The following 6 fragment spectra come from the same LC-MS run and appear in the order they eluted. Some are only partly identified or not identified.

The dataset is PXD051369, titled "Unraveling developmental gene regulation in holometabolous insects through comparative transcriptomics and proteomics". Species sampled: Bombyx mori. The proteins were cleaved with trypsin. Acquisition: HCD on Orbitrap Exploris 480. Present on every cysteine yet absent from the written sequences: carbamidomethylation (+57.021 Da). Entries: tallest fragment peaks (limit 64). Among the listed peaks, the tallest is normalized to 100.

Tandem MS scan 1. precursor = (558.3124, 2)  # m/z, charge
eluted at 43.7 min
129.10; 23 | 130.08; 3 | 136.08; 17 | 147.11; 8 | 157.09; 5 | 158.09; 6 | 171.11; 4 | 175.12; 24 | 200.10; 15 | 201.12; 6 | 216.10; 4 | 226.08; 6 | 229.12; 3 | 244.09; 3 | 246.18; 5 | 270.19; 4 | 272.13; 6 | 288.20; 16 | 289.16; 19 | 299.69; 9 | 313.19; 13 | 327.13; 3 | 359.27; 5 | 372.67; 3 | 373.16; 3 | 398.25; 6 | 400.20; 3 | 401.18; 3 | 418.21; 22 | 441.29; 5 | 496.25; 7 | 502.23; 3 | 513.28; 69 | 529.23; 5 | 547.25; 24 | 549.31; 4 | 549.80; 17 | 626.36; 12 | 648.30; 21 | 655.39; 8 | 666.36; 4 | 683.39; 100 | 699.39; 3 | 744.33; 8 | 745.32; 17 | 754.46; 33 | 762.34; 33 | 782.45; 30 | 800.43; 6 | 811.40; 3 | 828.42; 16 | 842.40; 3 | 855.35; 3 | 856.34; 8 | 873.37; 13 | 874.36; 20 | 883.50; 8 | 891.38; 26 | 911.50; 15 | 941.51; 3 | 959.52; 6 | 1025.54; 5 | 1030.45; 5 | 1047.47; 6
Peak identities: 158.09 [y(1)-17], 175.12 [y(1)], 288.20 [y(2)], 400.20 [b(3)], 549.31 [prec-18(2+)], 549.80 [prec-17(2+)], 800.43 [a(7)], 811.40 [b(7)-17], 828.42 [b(7)], 941.51 [b(8)], 959.52 [y(8)]
ID: RNEVTVELR
Confidence: uncertain, 40%
Not ruled out: RSGELVGELR [outside chance, 15%]
Looks chimeric with: RLQDIGVENTEENR (3+), giving 270.19 [b(2)], 289.16 [y(2)], 398.25 [b(3)], 418.21 [y(3)], 513.28 [b(4)], 547.25 [y(4)], 626.36 [b(5)], 648.30 [y(5)], 683.39 [b(6)], 762.34 [y(6)], 782.45 [b(7)], 891.38 [y(7)], 911.50 [b(8)], 1025.54 [b(9)], 1047.47 [y(9)]

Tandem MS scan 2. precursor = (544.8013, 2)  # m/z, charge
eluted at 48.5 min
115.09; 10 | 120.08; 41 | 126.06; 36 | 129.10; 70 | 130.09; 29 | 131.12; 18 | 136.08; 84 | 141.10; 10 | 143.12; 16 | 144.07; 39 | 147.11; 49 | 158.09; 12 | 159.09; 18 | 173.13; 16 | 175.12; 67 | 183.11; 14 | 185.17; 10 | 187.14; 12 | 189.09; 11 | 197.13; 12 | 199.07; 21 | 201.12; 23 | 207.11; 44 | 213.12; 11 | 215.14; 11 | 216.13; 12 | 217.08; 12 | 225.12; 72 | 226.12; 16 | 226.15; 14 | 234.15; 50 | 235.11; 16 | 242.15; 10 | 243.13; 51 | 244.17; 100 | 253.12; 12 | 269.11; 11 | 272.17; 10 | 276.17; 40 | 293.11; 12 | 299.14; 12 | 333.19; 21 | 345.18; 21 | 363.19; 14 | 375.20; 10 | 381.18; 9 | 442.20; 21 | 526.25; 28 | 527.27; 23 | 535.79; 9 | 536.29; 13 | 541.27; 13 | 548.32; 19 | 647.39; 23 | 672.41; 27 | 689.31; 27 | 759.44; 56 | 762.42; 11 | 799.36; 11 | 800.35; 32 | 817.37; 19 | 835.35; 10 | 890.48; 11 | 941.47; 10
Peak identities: 129.10 [y(1)-18], 130.09 [y(1)-17], 147.11 [y(1)], 189.09 [a(2)], 199.07 [b(2)-18], 217.08 [b(2)], 535.79 [prec-18(2+)], 536.29 [prec-17(2+)], 672.41 [y(6)], 759.44 [y(7)]
ID: ESISGVQQLK
Confidence: probable, 90%
Precursor mass error: +0.7 ppm
Share of listed intensity explained: 19%
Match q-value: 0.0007

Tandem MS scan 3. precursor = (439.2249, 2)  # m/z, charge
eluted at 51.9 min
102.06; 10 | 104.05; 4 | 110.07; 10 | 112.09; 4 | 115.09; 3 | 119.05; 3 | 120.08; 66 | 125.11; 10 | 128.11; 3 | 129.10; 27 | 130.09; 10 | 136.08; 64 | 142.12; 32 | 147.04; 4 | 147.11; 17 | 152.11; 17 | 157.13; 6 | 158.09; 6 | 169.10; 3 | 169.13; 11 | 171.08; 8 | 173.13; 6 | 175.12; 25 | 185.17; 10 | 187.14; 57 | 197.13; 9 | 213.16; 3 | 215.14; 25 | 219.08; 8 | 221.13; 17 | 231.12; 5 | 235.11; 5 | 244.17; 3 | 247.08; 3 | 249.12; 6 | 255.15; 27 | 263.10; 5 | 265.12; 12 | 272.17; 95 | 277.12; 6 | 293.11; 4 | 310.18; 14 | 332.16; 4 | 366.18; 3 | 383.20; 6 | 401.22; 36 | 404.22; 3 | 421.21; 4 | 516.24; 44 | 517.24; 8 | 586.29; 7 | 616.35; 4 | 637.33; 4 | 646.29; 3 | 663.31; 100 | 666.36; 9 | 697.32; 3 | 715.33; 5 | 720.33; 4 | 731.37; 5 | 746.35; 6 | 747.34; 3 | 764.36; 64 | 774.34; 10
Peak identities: 102.06 [immonium E], 112.09 [immonium R-17], 120.08 [immonium F], 158.09 [y(1)-17], 175.12 [y(1)], 187.14 [a(2)], 197.13 [b(2)-18], 215.14 [b(2)], 221.13 [internal TF-28], 231.12 [internal TF-18], 235.11 [internal FD-28], 249.12 [internal TF], 255.15 [y(2)-17], 263.10 [internal FD], 272.17 [y(2)], 332.16 [y(5)(2+)], 383.20 [y(3)-18], 401.22 [y(3)], 516.24 [y(4)], 646.29 [y(5)-17], 663.31 [y(5)], 746.35 [y(6)-18], 764.36 [y(6)]
ID: LTFDEPR
Confidence: secure, 99%
Precursor mass error: +1.3 ppm
Share of listed intensity explained: 63%
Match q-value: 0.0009

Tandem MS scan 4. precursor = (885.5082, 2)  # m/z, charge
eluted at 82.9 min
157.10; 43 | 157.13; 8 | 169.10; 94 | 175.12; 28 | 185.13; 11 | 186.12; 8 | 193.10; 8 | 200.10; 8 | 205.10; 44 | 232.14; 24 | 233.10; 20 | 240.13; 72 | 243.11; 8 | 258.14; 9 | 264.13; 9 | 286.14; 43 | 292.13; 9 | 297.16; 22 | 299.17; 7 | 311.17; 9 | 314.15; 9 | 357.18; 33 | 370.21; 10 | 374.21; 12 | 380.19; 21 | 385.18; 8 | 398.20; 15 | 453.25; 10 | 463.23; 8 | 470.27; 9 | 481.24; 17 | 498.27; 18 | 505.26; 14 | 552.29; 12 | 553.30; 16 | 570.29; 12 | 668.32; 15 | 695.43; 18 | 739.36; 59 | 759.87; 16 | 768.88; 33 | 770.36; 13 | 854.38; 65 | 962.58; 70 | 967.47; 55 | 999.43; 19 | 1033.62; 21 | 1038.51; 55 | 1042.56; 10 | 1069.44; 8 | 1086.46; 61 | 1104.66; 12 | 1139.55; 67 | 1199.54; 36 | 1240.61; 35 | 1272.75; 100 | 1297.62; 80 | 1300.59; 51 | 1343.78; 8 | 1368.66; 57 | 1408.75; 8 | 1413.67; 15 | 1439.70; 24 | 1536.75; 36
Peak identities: 157.13 [a(2)], 175.12 [y(1)], 185.13 [b(2)], 481.24 [b(5)-17], 498.27 [b(5)], 695.43 [y(7)], 962.58 [y(10)], 1033.62 [y(11)], 1104.66 [y(12)], 1272.75 [y(14)], 1343.78 [y(15)]
ID: LAQNAPAAAPGLPAPAALR
Confidence: probable, 90%
Precursor mass error: +4.0 ppm
Share of listed intensity explained: 18%
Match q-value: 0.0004
Looks chimeric with: TMPAAGTTAIDAYMAQR (2+), giving 233.10 [b(2)], 374.21 [y(3)], 505.26 [y(4)], 668.32 [y(5)], 739.36 [y(6)], 854.38 [y(7)], 967.47 [y(8)], 1038.51 [y(9)], 1139.55 [y(10)], 1240.61 [y(11)], 1297.62 [y(12)], 1368.66 [y(13)], 1439.70 [y(14)], 1536.75 [y(15)]

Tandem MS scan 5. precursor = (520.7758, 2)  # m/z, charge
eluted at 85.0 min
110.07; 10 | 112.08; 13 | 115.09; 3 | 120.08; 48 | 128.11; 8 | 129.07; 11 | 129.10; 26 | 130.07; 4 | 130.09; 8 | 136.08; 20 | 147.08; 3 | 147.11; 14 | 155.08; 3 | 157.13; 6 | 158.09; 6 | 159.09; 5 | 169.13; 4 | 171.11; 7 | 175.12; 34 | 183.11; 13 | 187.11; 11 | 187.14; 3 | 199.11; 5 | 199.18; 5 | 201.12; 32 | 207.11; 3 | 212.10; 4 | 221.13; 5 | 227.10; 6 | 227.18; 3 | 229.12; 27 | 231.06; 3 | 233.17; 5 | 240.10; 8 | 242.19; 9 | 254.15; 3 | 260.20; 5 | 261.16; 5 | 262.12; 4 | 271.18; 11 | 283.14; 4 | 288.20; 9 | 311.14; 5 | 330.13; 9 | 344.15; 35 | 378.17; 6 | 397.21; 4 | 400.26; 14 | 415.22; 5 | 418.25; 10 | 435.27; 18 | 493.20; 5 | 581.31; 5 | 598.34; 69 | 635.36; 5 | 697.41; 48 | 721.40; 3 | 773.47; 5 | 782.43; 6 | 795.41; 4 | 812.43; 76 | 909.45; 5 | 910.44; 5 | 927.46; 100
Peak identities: 120.08 [immonium F], 136.08 [immonium Y], 158.09 [y(1)-17], 175.12 [y(1)], 201.12 [a(2)], 229.12 [b(2)], 231.06 [internal DD], 233.17 [internal FL-28], 261.16 [internal FL], 271.18 [y(2)-17], 283.14 [internal YF-28], 288.20 [y(2)], 311.14 [internal YF], 330.13 [internal DDV], 344.15 [b(3)], 378.17 [internal DVY], 418.25 [y(3)-17], 435.27 [y(3)], 493.20 [internal DDVY], 581.31 [y(4)-17], 598.34 [y(4)], 697.41 [y(5)], 795.41 [y(6)-17], 812.43 [y(6)], 909.45 [y(7)-18], 910.44 [y(7)-18 isotope], 927.46 [y(7)]
ID: IDDVYFLR
Confidence: secure, 99%
Precursor mass error: +3.1 ppm
Share of listed intensity explained: 70%
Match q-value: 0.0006

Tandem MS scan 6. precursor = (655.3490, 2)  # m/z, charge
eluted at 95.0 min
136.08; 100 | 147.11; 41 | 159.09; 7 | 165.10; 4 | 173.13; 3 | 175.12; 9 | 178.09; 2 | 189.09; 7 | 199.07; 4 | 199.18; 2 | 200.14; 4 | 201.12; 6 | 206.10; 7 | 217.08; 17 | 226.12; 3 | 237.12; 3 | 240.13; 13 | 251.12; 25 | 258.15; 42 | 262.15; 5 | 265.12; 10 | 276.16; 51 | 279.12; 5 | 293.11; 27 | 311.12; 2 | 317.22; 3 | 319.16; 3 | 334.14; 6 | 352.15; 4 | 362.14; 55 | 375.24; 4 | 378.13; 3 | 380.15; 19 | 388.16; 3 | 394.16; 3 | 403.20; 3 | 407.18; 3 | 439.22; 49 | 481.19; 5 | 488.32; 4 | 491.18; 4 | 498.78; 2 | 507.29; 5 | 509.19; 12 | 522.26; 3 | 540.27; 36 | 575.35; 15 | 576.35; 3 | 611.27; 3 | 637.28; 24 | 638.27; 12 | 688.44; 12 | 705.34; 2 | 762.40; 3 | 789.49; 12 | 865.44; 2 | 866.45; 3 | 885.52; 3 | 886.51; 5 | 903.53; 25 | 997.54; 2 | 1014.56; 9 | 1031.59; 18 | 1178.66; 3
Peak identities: 175.12 [y(1)], 251.12 [a(2)], 262.15 [y(2)], 279.12 [b(2)], 375.24 [y(3)], 407.18 [b(3)], 488.32 [y(4)], 507.29 [y(9)-18(2+)], 575.35 [y(5)], 688.44 [y(6)], 789.49 [y(7)], 885.52 [y(8)-18], 886.51 [y(8)-17], 903.53 [y(8)], 1014.56 [y(9)-17], 1031.59 [y(9)], 1178.66 [y(10)]
ID: MFQNTLSLLSR
Confidence: secure, 99%
Precursor mass error: -2.0 ppm
Share of listed intensity explained: 21%
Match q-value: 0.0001